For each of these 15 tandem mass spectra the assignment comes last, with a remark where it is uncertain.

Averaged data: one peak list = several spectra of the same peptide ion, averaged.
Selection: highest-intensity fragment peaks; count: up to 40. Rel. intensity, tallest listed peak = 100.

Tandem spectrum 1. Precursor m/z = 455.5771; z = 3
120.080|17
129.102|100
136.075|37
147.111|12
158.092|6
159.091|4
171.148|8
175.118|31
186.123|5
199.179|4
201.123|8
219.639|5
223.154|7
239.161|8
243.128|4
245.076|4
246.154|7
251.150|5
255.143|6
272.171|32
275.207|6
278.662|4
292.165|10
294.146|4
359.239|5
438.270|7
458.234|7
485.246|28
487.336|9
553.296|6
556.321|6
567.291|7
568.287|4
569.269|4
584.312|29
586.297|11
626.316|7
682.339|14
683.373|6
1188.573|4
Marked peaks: 147.111: y1 +K; 275.207: y2 +K; 438.270: y3 +Y; 219.639: y3^2; 553.296: y4 +D; 682.339: y5 +E; 485.246: b4; 243.128: b4^2; 584.312: b5 +V; 129.102: y1-H2O; 567.291: b5-NH3; 186.123: a2; 556.321: a5; 136.075: Y immonium; 568.287: b5-NH3 13C
Proposed sequence: NVRDVVEDYKK (high)
Calculated monoisotopic mass: 1363.7096 Da
Protein's organism: Homo sapiens

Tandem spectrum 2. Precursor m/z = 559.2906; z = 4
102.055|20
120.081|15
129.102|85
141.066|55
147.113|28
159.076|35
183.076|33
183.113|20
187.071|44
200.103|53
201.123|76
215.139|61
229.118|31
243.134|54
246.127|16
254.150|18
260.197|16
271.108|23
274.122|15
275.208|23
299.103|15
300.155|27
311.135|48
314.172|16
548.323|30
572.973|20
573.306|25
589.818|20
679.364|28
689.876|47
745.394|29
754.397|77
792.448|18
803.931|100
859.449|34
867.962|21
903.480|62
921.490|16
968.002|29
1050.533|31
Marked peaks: 147.113: y1 +K; 275.208: y2 +K; 548.323: y4 +C[Carbamidomethyl]L; 679.364: y5 +M; 792.448: y6 +L; 921.490: y7 +E; 1050.533: y8 +E; 589.818: y9^2 +K; 689.876: y11^2 +SL; 754.397: y12^2 +E; 803.931: y13^2 +V; 867.962: y14^2 +Q; 903.480: y15^2 +A; 968.002: y16^2 +E; 187.071: b2 +AD; 300.155: b3 +L; 129.102: y1-H2O; 745.394: y12-H2O^2; 859.449: y14-NH3^2; 159.076: a2; 183.113: int(SL-H2O); 200.103: int(AQ); 201.123: int(SL); 215.139: int(LE-CO); 229.118: int(DL); 243.134: int(LE); 246.127: int(C[Carbamidomethyl]L-CO); 274.122: int(C[Carbamidomethyl]L); 314.172: int(LEA); 102.055: E immonium
Proposed sequence: ADLEAQVESLKEELMC[Carbamidomethyl]LKK (high)
Calculated monoisotopic mass: 2233.1334 Da

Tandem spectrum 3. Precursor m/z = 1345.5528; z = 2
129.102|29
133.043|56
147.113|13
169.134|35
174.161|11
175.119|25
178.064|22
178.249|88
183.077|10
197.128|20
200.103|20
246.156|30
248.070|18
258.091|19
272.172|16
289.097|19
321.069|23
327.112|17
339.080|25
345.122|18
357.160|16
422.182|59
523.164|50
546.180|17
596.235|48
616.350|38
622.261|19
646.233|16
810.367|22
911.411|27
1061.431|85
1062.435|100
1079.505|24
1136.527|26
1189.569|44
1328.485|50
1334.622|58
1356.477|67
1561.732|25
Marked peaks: 147.113: y1 +K; 596.235: y5; 810.367: y7 +TI; 911.411: y8 +T; 1079.505: y10 +PA; 1136.527: y11 +G; 1334.622: y13 +PT; 1356.477: b11; 129.102: y1-H2O; 1328.485: a11; 133.043: C(cam) immonium
Proposed sequence: [Acetyl]-MDC[Carbamidomethyl]C[Carbamidomethyl]ASRSC[Carbamidomethyl]SVPTGPATTIC[Carbamidomethyl]SSDK (fairly high)
Calculated monoisotopic mass: 2689.0910 Da
Protein's organism: Homo sapiens

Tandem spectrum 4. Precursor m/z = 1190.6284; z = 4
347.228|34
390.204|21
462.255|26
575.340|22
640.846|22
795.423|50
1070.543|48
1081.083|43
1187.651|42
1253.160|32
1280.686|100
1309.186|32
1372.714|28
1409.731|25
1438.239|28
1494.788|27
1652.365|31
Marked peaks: 347.228: y3 +SLK; 462.255: y4 +D; 575.340: y5 +I; 795.423: y7 +GY; 1070.543: y9 +FQ; 1280.686: y11 +PI; 640.846: y11^2; 1409.731: y12 +E; 1081.083: y19^2; 1253.160: y22^2 +MNV; 390.204: b3 +FLE; 1372.714: y24-NH3^2
Proposed sequence: FLEQQNQVLQTKWELLQQMNVGTRPINLEPIFQGYIDSLK (fairly high)
Calculated monoisotopic mass: 4758.4843 Da
Protein's organism: Homo sapiens

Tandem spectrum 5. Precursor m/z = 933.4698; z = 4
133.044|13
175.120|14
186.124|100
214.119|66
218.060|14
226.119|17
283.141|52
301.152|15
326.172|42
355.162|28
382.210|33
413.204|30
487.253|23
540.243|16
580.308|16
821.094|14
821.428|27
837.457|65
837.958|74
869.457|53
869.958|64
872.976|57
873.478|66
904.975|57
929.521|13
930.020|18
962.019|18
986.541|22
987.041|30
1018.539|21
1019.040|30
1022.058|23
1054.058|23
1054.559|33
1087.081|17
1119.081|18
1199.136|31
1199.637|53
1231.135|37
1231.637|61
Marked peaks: 175.120: y1 +R; 869.457: y15^2; 904.975: y16^2 +A; 1018.539: y18^2 +NI; 1054.058: y19^2 +A; 1231.135: y23^2; 821.094: y23^3; 214.119: b2 +NV; 301.152: b3 +S; 487.253: b5 +VS; 837.457: y15-CH4SO^2; 872.976: y16-CH4SO^2; 986.541: y18-CH4SO^2; 1022.058: y19-CH4SO^2; 1199.136: y23-CH4SO^2; 283.141: b3-H2O; 382.210: b4-H2O; 186.124: a2; 226.119: int(PGA); 326.172: int(PID); 355.162: int(PGAE); 413.204: int(SPID); 540.243: int(PGAEAN); 133.044: C(cam) immonium; 821.428: y23^3 13C; 837.958: y15-CH4SO^2 13C; 869.958: y15^2 13C; 873.478: y16-CH4SO^2 13C; 987.041: y18-CH4SO^2 13C; 1019.040: y18^2 13C; 1054.559: y19^2 13C; 1199.637: y23-CH4SO^2 13C; 1231.637: y23^2 13C
Proposed sequence: NVSVSPIDIGC[Carbamidomethyl]QPGAEANIAPM[Oxidation]C[Carbamidomethyl]LLANVAHANRVR (fairly high)
Calculated monoisotopic mass: 3729.8502 Da
Protein's organism: Homo sapiens

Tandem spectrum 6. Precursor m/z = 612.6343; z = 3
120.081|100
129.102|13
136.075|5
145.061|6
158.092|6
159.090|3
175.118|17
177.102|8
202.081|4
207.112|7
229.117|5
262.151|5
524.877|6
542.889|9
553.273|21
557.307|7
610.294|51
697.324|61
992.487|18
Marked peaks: 175.118: y1 +R; 262.151: y2 +S; 553.273: y4 +QY; 610.294: y5 +G; 158.092: y1-NH3; 145.061: int(SG); 202.081: int(NS); 136.075: Y immonium
Proposed sequence: SQTVPSPTINNSGQYSR (fairly high)
Calculated monoisotopic mass: 1834.8810 Da
Protein's organism: Homo sapiens

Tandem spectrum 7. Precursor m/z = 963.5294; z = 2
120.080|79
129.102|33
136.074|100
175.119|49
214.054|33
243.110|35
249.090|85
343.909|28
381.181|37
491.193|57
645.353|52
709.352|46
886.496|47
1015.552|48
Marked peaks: 175.119: y1 +R; 645.353: y5; 886.496: y7 +QL; 1015.552: y8 +E
Proposed sequence: DILRREQEQLNVEKR (fairly high)
Calculated monoisotopic mass: 1925.0443 Da
Protein's organism: Homo sapiens

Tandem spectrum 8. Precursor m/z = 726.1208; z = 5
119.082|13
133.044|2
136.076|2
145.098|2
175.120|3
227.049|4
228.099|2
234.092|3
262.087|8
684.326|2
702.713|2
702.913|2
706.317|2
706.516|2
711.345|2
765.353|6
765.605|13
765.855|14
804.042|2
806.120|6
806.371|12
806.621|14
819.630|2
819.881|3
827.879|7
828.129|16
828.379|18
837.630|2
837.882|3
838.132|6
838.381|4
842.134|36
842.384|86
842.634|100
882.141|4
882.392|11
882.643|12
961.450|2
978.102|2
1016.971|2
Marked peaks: 175.120: y1 +R; 711.345: y12^2; 804.042: y21^3; 262.087: b2 +TC[Carbamidomethyl]; 1016.971: y18-NH3^2; 234.092: a2; 133.044: C(cam) immonium; 136.076: Y immonium
Proposed sequence: TC[Carbamidomethyl]GSYC[Carbamidomethyl]GGRAFSC[Carbamidomethyl]ISAC[Carbamidomethyl]GPRPGRC[Carbamidomethyl]C[Carbamidomethyl]ITAAPYR (low)

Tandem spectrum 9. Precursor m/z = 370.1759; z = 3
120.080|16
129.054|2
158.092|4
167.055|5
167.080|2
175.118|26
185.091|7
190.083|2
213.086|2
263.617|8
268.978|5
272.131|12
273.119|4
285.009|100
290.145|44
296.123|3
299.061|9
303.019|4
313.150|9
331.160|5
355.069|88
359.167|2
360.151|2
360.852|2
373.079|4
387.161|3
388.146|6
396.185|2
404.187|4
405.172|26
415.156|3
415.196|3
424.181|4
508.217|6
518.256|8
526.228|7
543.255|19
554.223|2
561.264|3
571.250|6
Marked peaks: 175.118: y1 +R; 290.145: y2 +D; 405.172: y3 +D; 561.264: y4 +R; 158.092: y1-NH3; 272.131: y2-H2O; 273.119: y2-NH3; 387.161: y3-H2O; 388.146: y3-NH3; 543.255: y4-H2O; 120.080: F immonium
Proposed sequence: ERDFRDDR (high)
Calculated monoisotopic mass: 1107.5057 Da
Protein's organism: Homo sapiens

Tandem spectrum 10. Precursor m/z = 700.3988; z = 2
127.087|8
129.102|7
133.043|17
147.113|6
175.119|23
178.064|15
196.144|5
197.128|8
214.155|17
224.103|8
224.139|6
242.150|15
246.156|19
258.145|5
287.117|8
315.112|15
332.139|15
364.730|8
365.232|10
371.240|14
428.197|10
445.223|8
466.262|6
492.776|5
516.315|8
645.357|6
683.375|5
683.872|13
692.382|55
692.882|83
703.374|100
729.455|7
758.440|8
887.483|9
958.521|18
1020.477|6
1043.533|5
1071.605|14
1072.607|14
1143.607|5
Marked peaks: 147.113: y1 +K; 645.357: y5; 758.440: y6 +L; 887.483: y7 +E; 958.521: y8 +A; 1071.605: y9 +L; 129.102: y1-H2O; 1072.607: y9 13C
Proposed sequence: ATRLAELQEQLK (fairly high)
Calculated monoisotopic mass: 1398.7831 Da
Protein's organism: Homo sapiens

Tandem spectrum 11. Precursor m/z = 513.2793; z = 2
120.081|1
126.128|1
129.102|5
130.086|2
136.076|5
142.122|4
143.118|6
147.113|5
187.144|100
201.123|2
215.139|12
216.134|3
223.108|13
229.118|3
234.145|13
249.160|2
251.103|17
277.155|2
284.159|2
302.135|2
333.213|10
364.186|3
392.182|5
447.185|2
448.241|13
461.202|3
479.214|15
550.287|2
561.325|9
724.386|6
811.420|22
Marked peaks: 147.113: y1 +K; 234.145: y2 +S; 333.213: y3 +V; 448.241: y4 +D; 561.325: y5 +I; 724.386: y6 +Y; 811.420: y7 +S; 215.139: b2 +TL; 129.102: y1-H2O; 130.086: y1-NH3; 216.134: y2-H2O; 284.159: b3-H2O; 187.144: a2; 201.123: int(LS); 223.108: int(SY-CO); 229.118: int(ID); 249.160: int(YI-CO); 251.103: int(SY); 277.155: int(YI); 302.135: int(DVS); 364.186: int(LSY); 392.182: int(YID); 479.214: int(SYID); 136.076: Y immonium
Proposed sequence: TLSYIDVSK (high)
Calculated monoisotopic mass: 1024.5441 Da

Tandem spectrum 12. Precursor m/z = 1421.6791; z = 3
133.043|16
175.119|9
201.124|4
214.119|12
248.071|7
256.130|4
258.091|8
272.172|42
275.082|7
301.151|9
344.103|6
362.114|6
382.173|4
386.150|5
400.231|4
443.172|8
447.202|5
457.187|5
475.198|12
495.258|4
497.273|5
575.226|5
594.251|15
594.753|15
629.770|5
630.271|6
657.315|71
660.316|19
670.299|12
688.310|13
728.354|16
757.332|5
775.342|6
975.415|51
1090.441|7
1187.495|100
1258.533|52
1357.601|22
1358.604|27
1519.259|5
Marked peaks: 175.119: y1 +R; 272.172: y2 +P; 400.231: y3 +Q; 657.315: y5 +PC[Carbamidomethyl]; 728.354: y6 +A; 975.415: y8 +SC[Carbamidomethyl]; 1090.441: y9 +D; 1187.495: y10 +P; 594.251: y10^2; 1258.533: y11 +A; 629.770: y11^2; 1357.601: y12 +V; 214.119: b3 +GGV; 301.151: b4 +S; 575.226: b7 +C[Carbamidomethyl]GG; 688.310: b8 +L; 775.342: b9 +S; 443.172: b5-H2O; 670.299: b8-H2O; 757.332: b9-H2O; 660.316: a8; 201.124: int(LS); 248.071: int(SC[Carbamidomethyl]); 256.130: int(TPG); 258.091: int(PC[Carbamidomethyl]); 275.082: int(C[Carbamidomethyl]GG); 362.114: int(SC[Carbamidomethyl]GG); 386.150: int(PC[Carbamidomethyl]Q); 457.187: int(APC[Carbamidomethyl]Q); 133.043: C(cam) immonium; 594.753: y10^2 13C; 630.271: y11^2 13C; 1358.604: y12 13C
Proposed sequence: GGVSC[Carbamidomethyl]GGLSYSTTPGRQITSGPSAIGGSITVVAPDSC[Carbamidomethyl]APC[Carbamidomethyl]QPR (fairly high)
Calculated monoisotopic mass: 4262.0154 Da
Protein's organism: Homo sapiens

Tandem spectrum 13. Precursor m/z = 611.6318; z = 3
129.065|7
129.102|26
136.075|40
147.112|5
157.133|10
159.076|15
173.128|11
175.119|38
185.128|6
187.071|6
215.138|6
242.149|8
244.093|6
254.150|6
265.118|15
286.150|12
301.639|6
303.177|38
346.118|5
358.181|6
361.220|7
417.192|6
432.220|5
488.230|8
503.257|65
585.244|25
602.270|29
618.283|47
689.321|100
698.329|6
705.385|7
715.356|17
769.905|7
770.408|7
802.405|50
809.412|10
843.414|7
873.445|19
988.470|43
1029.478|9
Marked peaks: 175.119: y1 +R; 303.177: y2 +Q; 432.220: y3 +E; 503.257: y4 +A; 618.283: y5 +D; 689.321: y6 +A; 802.405: y7 +I; 873.445: y8 +A; 417.192: b3 +KQC[Carbamidomethyl]; 488.230: b4 +A; 286.150: y2-NH3; 157.133: int(AI-CO); 159.076: int(AD-CO); 185.128: int(AI); 187.071: int(AD)
Proposed sequence: KQC[Carbamidomethyl]AELETAIADAEQR (high)
Calculated monoisotopic mass: 1831.8734 Da

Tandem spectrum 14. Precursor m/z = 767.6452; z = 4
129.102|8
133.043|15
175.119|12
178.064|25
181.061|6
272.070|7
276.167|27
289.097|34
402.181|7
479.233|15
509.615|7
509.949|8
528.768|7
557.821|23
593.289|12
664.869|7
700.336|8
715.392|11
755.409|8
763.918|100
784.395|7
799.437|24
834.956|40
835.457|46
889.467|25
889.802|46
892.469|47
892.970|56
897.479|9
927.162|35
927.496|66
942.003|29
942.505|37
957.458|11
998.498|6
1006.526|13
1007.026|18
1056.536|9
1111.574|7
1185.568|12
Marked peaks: 175.119: y1 +R; 276.167: y2 +T; 557.821: y9^2; 664.869: y11^2 +VD; 715.392: y12^2 +T; 763.918: y13^2 +P; 509.615: y13^3; 799.437: y14^2 +A; 834.956: y15^2 +A; 892.469: y16^2 +D; 942.003: y17^2 +V; 1006.526: y18^2 +E; 889.467: y24^3; 927.162: y25^3 +L; 289.097: b2 +C[Carbamidomethyl]Q; 402.181: b3 +L; 957.458: b8; 479.233: b8^2; 1056.536: b9 +V; 528.768: b9^2; 1185.568: b10 +E; 593.289: b10^2; 700.336: b12^2 +VD; 755.409: y13-NH3^2; 272.070: b2-NH3; 133.043: a1; 509.949: y13^3 13C; 835.457: y15^2 13C; 889.802: y24^3 13C; 892.970: y16^2 13C; 927.496: y25^3 13C; 942.505: y17^2 13C; 1007.026: y18^2 13C
Proposed sequence: C[Carbamidomethyl]QLGDRLNVEVDAAPTVDLNRVLNETR (high)
Calculated monoisotopic mass: 3066.5516 Da
Protein's organism: Homo sapiens

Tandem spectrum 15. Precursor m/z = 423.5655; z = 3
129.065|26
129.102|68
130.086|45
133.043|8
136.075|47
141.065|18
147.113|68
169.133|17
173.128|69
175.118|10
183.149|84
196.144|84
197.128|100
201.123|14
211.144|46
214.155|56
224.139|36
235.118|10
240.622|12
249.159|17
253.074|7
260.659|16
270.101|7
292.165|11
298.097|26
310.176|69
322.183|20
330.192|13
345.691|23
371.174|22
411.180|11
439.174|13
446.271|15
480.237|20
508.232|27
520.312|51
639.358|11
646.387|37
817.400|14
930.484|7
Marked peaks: 147.113: y1 +K; 310.176: y2 +Y; 520.312: y4 +PI; 260.659: y4^2; 817.400: y6 +C[Carbamidomethyl]H; 930.484: y7 +L; 129.102: y1-H2O; 130.086: y1-NH3; 292.165: y2-H2O; 224.139: b2-H2O; 214.155: a2; 371.174: int(PLC[Carbamidomethyl]); 411.180: int(LC[Carbamidomethyl]H); 508.232: int(PLC[Carbamidomethyl]H); 133.043: C(cam) immonium; 136.075: Y immonium
Proposed sequence: QLPLC[Carbamidomethyl]HPIYK (high)
Calculated monoisotopic mass: 1267.6747 Da
Protein's organism: Homo sapiens

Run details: organism=Homo sapiens. The data were collected using HCD fragmentation.